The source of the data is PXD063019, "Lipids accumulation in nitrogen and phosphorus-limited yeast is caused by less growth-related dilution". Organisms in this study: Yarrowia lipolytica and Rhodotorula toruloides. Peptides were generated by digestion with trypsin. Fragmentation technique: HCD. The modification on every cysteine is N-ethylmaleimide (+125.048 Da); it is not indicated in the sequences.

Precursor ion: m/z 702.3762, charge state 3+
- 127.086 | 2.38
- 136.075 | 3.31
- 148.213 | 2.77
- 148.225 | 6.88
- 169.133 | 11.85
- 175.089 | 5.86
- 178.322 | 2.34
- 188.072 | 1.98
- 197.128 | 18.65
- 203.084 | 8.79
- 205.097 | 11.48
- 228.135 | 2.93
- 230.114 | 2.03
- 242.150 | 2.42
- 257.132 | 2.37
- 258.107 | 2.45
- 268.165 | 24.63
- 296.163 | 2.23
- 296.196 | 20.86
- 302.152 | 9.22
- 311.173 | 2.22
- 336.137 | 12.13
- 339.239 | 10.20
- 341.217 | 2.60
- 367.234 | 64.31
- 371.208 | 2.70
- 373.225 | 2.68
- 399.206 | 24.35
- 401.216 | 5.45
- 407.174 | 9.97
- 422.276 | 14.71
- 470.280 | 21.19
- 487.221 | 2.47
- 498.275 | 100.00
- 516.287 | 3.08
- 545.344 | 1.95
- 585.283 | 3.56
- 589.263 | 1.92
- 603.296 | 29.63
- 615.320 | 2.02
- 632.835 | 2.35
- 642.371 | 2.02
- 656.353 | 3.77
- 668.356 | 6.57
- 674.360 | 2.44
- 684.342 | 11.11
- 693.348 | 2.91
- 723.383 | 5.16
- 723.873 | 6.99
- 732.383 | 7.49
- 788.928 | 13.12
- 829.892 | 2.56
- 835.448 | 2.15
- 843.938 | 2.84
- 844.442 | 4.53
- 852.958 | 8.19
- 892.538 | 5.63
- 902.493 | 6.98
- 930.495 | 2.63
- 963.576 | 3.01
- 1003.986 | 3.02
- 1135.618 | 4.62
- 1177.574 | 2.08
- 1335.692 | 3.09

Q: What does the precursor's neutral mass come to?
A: The neutral mass is 2104.107 Da, from (m/z − 1.00728) × 3.

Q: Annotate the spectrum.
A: {"y5": 545.344, "y8 +PHL": 892.538, "y9 +A": 963.576, "y11 +GD": 1135.618, "y12^2+ +E": 632.835, "y13 +A": 1335.692, "y13^2+": 668.356, "y14^2+ +Q": 732.383, "y15^2+ +I": 788.928, "y16^2+ +Q": 852.958, "y17^2+ +V": 902.493, "b2 +AM": 203.084, "b3 +V": 302.152, "b4 +V": 401.216, "b6 +QI": 642.371, "b18^2+": 930.495, "y14-H2O^2+": 723.383, "y14-NH3^2+": 723.873, "y16-H2O^2+": 843.938, "y16-NH3^2+": 844.442, "a2": 175.089, "a4": 373.225, "int. AEG": 258.107, "int. VQI": 341.217}

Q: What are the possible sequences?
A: AMVVQIQAEGDAPHLVSLAR (high)

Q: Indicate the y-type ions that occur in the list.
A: y5, y8, y9, y11, y12, y13, y14, y15, y16 and y17.

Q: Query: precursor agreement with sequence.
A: The m/z calculates to 702.3772, so the error is -1.5 ppm.